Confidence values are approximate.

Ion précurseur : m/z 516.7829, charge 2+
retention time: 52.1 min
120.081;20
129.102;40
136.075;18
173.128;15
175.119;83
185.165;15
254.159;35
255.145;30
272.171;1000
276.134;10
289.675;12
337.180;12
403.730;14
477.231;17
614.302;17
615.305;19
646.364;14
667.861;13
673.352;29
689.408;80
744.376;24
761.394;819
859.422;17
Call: AGFLTRDPR
Estimated confidence: 0.99
Mods: none | Chemical formula: C45H73N15O13 | Mass error: +0.0 ppm | Intensity explained: 86% | Backbone bonds with an ion: 4 of 8 | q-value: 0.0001 | Neutral mass: 1031.551 Da
Ions assigned:
120.081: imm(F)
175.119: y1
254.159: y2-H2O
255.145: y2-NH3
272.171: y2
276.134: b3
646.364: b6
761.394: b7

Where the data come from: Recorded for this sample: material: cell lysate; treatment: vehicle (DMSO); time: 4 h. The protein sample was treated with trypsin for digestion. Data acquired on Orbitrap Fusion.